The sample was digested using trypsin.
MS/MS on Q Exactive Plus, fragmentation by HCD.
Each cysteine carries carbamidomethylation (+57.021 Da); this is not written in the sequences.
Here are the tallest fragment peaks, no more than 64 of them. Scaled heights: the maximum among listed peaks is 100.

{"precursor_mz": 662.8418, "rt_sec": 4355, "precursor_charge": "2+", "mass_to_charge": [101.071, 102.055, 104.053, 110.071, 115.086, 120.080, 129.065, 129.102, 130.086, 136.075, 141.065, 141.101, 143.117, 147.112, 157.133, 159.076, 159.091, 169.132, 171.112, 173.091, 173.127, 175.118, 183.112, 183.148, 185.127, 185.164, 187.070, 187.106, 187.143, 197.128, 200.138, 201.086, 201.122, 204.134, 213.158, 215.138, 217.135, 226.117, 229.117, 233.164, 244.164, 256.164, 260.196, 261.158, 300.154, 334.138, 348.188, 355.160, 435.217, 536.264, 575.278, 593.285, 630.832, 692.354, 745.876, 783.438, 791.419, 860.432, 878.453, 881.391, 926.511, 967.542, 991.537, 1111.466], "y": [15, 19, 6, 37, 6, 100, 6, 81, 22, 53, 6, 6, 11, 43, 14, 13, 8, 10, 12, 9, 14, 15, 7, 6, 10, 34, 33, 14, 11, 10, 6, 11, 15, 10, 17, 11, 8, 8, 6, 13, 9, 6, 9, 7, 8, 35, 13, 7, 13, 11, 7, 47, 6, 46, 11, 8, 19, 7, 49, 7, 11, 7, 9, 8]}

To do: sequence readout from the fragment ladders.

Precursor: m/z 662.8418; charge: 2+; neutral mass: 1323.669 Da.

y-ion ladder, read starting at the C-terminus, from H2O plus a proton (19.018):
y1 147.112: +128.094 = K
y2 204.134: +57.022 = G
y4 348.188: +144.054 = a gap (could be G + S, in either order)
y5 435.217: +87.029 = S
y6 536.264: +101.047 = T
y7 593.285: +57.021 = G
y8 692.354: +99.069 = V
y9 791.419: +99.065 = V
y10 878.453: +87.034 = S
y11 991.537: +113.084 = L/I
From the last y ion to the intact peptide (MH+): 333.14 = a gap (could be F + W, in either order)

The b ions, taken from the N-terminus, build up from a proton (1.007):
b ion 187.070: +186.063 = a gap (could be W, or A + D, or E + G, in either order)
b ion 334.138: +147.068 = F

From these steps alone: [186.063]FLSVVGTS[144.054]GK. L is written for L/I.

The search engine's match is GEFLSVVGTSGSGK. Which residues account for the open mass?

GE weighs 186.064, for the gap of 186.063.
GS weighs 144.053, for the gap of 144.054.
Calculated mass 1323.667 Da; observed 1323.669 Da.

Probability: 99%
Interpreted peaks:
147.112 → y1 +K
204.134 → y2 +G
348.188 → y4 +GS
435.217 → y5 +S
536.264 → y6 +T
593.285 → y7 +G
692.354 → y8 +V
791.419 → y9 +V
878.453 → y10 +S
991.537 → y11 +L
187.070 → b2 +GE
334.138 → b3 +F
129.102 → y1-H2O
130.086 → y1-NH3
187.106 → y2-NH3
575.278 → y7-H2O
159.076 → a2
173.127 → int. LS-CO
183.112 → int. LS-H2O
201.122 → int. LS
233.164 → int. FL-CO
256.164 → int. VVG
261.158 → int. FL
102.055 → imm. E
120.080 → imm. F